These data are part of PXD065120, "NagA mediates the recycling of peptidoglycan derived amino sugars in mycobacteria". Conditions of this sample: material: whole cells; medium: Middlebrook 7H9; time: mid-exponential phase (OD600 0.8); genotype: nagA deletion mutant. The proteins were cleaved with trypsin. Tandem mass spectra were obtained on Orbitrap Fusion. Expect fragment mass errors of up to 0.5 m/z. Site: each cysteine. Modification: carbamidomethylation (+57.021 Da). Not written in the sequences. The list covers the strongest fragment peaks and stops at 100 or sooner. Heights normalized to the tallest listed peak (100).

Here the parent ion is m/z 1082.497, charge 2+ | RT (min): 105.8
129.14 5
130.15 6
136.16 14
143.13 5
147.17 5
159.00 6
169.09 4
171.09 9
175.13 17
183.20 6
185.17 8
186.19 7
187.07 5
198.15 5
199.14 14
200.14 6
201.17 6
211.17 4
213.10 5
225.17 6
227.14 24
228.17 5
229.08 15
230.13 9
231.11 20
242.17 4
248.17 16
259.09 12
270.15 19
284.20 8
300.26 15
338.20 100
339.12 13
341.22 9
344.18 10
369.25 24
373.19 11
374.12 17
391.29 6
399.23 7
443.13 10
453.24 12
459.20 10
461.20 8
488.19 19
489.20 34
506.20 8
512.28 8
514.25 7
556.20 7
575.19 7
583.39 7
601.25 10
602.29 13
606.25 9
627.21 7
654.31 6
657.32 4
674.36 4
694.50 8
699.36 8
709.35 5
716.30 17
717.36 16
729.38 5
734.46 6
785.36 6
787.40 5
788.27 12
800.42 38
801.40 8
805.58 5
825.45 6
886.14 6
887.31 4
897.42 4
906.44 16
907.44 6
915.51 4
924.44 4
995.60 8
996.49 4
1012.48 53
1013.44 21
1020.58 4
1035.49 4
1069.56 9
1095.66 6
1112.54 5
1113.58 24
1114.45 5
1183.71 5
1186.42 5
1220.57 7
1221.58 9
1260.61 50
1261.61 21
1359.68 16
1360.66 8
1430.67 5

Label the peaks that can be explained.
immonium Y (136.16) | y1 (175.13) | a2 (248.17) | b2-NH3 (259.09) | y2 (338.20) | b3-H2O (373.19) | b3-NH3 (374.12) | b3 (391.29) | y3 (453.24) | b4-H2O (488.19) | b4-NH3 (489.20) | b4 (506.20) | b5-H2O (601.25) | b5-NH3 (602.29) | b6-H2O (716.30) | y5 (729.38) | b6 (734.46) | b7-H2O (787.40) | b7-NH3 (788.27) | y6 (800.42) | y6 isotope (801.40) | y7-H2O (897.42) | y7 (915.51) | y8 (1012.48) | y8 isotope (1013.44) | y9 (1113.58) | y9 isotope (1114.45) | a11 (1221.58) | y10 (1260.61) | y10 isotope (1261.61) | y11 (1359.68) | y11 isotope (1360.66) | y12 (1430.67)

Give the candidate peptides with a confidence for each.
QFDDLDAVFTPDAYIDYR
Match confidence: 99%

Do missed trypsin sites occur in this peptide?
There are none.

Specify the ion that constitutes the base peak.
The annotation at m/z 338.20 is y2, which stands for the last 2 residues (YR), charge 1+.